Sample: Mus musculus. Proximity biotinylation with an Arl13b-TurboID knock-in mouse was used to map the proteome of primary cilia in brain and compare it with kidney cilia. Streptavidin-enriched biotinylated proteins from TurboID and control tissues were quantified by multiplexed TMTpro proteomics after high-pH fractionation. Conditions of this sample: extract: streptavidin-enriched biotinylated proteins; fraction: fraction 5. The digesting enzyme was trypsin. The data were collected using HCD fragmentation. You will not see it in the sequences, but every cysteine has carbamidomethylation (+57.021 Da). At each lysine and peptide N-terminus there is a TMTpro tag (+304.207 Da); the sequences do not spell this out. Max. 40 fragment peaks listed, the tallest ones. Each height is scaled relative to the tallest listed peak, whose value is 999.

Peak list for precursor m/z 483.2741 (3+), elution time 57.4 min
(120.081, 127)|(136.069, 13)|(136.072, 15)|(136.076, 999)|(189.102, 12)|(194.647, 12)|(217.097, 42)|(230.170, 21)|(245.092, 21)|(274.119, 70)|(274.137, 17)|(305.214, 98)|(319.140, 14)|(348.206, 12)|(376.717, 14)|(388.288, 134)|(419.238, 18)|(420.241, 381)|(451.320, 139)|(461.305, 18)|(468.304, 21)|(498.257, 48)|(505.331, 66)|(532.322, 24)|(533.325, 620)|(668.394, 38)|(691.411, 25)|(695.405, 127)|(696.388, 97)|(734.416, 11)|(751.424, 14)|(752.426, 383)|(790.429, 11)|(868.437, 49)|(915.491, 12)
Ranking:
1) DLYGD(-h2o)FK: 0.50
Precursor neutral mass: 1446.800 Da
Ion assignments: 120.081 imm. F | 136.076 imm. Y | 217.097 internal D(-h2o)F-CO | 245.092 internal D(-h2o)F | 305.214 whole tag | 348.206 y_3^2 | 376.717 y_4^2 | 420.241 b_1 | 451.320 y_1 | 505.331 a_2 | 533.325 b_2 | 668.394 a_3 | 695.405 y_3 | 696.388 b_3 | 734.416 y_4-H2O | 752.426 y_4 | 915.491 y_5